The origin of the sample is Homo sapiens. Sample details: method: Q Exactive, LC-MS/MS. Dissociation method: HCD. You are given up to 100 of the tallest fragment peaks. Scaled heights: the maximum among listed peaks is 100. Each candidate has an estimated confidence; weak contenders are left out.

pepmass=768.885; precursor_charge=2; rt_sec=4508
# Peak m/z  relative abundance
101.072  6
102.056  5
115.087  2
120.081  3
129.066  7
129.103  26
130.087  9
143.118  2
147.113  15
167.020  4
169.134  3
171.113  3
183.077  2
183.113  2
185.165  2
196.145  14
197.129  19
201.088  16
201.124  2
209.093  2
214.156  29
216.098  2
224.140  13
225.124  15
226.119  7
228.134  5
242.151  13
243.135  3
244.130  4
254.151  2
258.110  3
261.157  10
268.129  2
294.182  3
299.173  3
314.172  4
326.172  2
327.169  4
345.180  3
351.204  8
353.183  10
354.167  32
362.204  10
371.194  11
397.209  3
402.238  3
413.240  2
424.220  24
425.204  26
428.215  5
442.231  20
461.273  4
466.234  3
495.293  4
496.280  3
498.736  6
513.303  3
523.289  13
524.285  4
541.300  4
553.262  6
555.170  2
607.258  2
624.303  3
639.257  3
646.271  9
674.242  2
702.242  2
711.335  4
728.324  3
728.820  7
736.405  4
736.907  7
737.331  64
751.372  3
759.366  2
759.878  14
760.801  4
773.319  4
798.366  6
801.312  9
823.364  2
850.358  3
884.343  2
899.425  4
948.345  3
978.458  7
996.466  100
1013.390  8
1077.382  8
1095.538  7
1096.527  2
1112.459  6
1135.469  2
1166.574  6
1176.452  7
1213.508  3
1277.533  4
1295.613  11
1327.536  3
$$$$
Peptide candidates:
* QIEAVPTSSASDGFK 0.99
Calculated mass: 1535.7468 Da
Intensity explained: 64%
Backbone bonds with an ion: 12 of 14
Source protein: Sterol carrier protein 2 (SCP2, P22307)
Location: 418-432
Species: Homo sapiens
Measured neutral mass: 1535.755 Da
Order not shown by the fragments: Q1-I2, P6-T7
Peak annotations:
m/z 147.113: y(1)
m/z 294.182: y(2)
m/z 351.204: y(3)
m/z 466.234: y(4)
m/z 553.262: y(5)
m/z 624.303: y(6)
m/z 711.335: y(7)
m/z 798.366: y(8)
m/z 996.466: y(10)
m/z 498.736: y(10)^2
m/z 1095.538: y(11)
m/z 1166.574: y(12)
m/z 1295.613: y(13)
m/z 242.151: b(2)
m/z 371.194: b(3)
m/z 442.231: b(4)
m/z 541.300: b(5)
m/z 129.103: y(1)-H2O
m/z 130.087: y(1)-NH3
m/z 978.458: y(10)-H2O
m/z 224.140: b(2)-H2O
m/z 225.124: b(2)-NH3
m/z 353.183: b(3)-H2O
m/z 354.167: b(3)-NH3
m/z 424.220: b(4)-H2O
m/z 425.204: b(4)-NH3
m/z 523.289: b(5)-H2O
m/z 101.072: a(1)
m/z 214.156: a(2)
m/z 513.303: a(5)
m/z 759.878: prec-H2O^2
m/z 143.118: AV-CO internal
m/z 169.134: VP-CO internal
m/z 171.113: AV internal
m/z 183.077: EA-H2O internal
m/z 197.129: VP internal
m/z 201.088: EA internal
m/z 243.135: IE internal
m/z 314.172: IEA internal
m/z 397.209: EAVP internal
m/z 413.240: IEAV internal
m/z 102.056: immonium E
m/z 120.081: immonium F